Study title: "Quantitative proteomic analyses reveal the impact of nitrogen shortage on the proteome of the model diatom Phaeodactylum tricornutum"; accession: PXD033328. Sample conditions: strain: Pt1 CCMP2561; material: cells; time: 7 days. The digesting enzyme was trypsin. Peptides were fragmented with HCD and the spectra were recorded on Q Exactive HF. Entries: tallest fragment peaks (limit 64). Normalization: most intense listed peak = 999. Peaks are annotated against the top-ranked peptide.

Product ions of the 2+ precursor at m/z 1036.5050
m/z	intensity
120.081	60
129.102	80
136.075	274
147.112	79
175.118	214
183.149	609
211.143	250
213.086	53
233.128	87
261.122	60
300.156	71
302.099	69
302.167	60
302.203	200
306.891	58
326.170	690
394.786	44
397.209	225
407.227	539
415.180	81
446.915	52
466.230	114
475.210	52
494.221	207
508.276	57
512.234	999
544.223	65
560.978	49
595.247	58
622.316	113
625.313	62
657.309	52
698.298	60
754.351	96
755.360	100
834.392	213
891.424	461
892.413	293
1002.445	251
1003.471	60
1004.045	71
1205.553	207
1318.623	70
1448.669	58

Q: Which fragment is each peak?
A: {"y1": 147.11, "y3": 407.23, "y4": 508.28, "y5": 622.32, "y7": 834.39, "y8": 891.42, "y10": 1205.55, "y11": 1318.62, "b2": 211.14, "b3": 326.17, "b4": 397.21, "b5": 512.23, "b6": 625.31, "b7": 754.35, "y1-H2O": 129.10, "y9-NH3": 1002.45, "b5-H2O": 494.22, "a2": 183.15, "internal PD": 213.09, "internal PY-CO": 233.13, "internal PY": 261.12, "internal LDA": 300.16, "internal DAD": 302.10, "internal LDAD": 415.18, "Imm-Y": 136.08}

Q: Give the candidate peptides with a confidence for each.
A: PLDADIELWQGPDNTPYK - almost certain

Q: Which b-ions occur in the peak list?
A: b2, b3, b4, b5, b6 and b7.

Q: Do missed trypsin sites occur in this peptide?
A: No.

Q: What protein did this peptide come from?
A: Uncharacterized protein (PTTT1_LOCUS37588, A0A8J9X4X0), residues 69 to 86.